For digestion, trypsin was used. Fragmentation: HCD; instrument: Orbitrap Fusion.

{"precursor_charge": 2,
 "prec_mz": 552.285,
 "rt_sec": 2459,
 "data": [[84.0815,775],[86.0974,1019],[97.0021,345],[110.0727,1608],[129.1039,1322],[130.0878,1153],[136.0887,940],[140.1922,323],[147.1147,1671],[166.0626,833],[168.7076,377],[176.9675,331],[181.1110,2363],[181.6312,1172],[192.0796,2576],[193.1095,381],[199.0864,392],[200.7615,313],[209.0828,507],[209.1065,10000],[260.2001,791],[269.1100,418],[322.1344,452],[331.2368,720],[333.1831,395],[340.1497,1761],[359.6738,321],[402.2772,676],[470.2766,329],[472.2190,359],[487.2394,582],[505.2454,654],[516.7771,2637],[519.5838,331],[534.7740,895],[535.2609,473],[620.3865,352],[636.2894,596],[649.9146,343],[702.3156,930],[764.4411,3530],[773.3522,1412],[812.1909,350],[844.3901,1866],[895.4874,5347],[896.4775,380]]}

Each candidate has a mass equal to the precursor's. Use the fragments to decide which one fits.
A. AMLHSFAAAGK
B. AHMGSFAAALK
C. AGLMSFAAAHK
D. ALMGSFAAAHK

Candidate B, AHMGSFAAALK. Per candidate, the matched b and y ions number 2 for A, 13 for B, 2 for C and 2 for D.

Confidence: 0.99
Matched peaks: 84.0815 (Imm-K-NH3), 86.0974 (Imm-L/I), 110.0727 (Imm-H), 129.1039 (y1-H2O), 130.0878 (y1-NH3), 147.1147 (y1), 181.1110 (a2), 209.1065 (b2), 260.2001 (y2), 269.1100 (internal HM), 322.1344 (b3-H2O), 331.2368 (y3), 340.1497 (b3), 402.2772 (y4), 516.7771 (y10(2+)), 620.3865 (y6), 702.3156 (b7), 764.4411 (y8), 773.3522 (b8), 844.3901 (b9), 895.4874 (y9)